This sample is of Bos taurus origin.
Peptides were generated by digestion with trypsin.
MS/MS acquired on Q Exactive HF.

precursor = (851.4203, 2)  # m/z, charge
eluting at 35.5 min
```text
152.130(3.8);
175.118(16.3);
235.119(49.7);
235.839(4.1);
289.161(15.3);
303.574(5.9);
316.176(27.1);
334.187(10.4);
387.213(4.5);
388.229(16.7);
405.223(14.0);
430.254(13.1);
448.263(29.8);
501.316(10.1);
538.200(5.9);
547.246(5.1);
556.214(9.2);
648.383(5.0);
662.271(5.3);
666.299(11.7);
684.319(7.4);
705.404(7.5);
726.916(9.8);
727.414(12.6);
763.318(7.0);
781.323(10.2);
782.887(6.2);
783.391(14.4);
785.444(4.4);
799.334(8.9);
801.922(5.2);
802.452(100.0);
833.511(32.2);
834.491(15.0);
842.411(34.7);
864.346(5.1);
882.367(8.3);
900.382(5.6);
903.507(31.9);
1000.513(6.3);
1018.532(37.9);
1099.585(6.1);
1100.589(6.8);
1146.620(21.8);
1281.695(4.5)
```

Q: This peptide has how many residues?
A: 15 residues in total.

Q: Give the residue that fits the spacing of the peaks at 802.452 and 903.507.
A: The observed gap, 101.055, agrees with the residue mass of threonine (T), 101.048.

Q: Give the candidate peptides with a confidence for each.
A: HPVAC(triox)KDTPGFIVNR
Confidence in the match: high, 90%

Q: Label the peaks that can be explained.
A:
ion	m/z
y(7)	802.452
b(2)	235.119
y(9)	1018.532
precursor-H2O²⁺	842.411
y(8)	903.507
b(3)-H2O	316.176
y(10)	1146.620
y(3)	388.229
y(1)	175.118
y(2)	289.161
b(4)	405.223
b(6)-H2O	666.299
b(3)	334.187
b(7)-H2O	781.323
y(4)	501.316
b(5)	556.214
b(7)	799.334
b(8)-H2O	882.367
y(6)	705.404
b(6)	684.319
y(9)-H2O	1000.513
y(14)²⁺	782.887
b(5)-H2O	538.200
b(8)	900.382
y(5)	648.383
b(4)-H2O	387.213

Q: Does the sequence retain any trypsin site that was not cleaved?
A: 1, namely after K6.

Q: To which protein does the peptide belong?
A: Hydroxyacyl-coenzyme A dehydrogenase, mitochondrial (HADH, F1N338), residues 207 to 221; the same sequence is also encoded elsewhere (other genes: 1).

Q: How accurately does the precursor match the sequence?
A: The error is -2.6 ppm relative to the theoretical m/z of 851.4225.